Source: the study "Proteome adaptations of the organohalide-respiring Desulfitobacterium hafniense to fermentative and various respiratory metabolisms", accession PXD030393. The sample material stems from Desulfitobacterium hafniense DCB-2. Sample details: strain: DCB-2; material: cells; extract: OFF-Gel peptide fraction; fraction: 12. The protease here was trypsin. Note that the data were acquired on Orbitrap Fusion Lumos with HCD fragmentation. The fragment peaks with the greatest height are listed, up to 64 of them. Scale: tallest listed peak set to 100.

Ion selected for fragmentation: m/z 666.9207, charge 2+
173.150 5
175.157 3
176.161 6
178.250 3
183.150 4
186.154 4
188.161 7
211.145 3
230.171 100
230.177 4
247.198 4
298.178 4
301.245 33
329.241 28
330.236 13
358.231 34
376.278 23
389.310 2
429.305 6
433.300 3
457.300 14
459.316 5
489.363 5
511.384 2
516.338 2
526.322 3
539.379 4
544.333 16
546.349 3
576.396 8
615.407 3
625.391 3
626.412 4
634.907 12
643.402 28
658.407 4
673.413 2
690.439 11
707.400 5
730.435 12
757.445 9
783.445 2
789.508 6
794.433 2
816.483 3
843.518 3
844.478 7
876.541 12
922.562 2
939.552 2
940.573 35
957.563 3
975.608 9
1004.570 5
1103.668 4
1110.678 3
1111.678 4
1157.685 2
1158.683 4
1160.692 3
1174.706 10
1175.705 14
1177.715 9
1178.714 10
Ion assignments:
y1	376.278
y2	489.363
y3	576.396
y4	690.439
y5	789.508
y6	876.541
y7	975.608
b1	358.231
b2	457.300
b3	544.333
b4	643.402
b5	757.445
b6	844.478
b7	957.563
y4-NH3	673.413
b3-H2O	526.322
b4-H2O	625.391
b7-H2O	939.552
a1	330.236
a2	429.305
a3	516.338
a4	615.407
a6	816.483
precursor-NH3^2+	658.407
cleaved tag	230.171
Possible identities:
- (tmt)-QVSVNSLK(tmt) (secure, 99%)
PTMs: a TMT 6/10/11-plex tag on the N-terminus and a TMT 6/10/11-plex tag on K8; Formula: C53[13C]8H107N13[15N]2O17; Error: +6.7 ppm; Share of listed intensity explained: 55%; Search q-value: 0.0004; Observed mass: 1331.827 Da; Order not shown by the fragments: none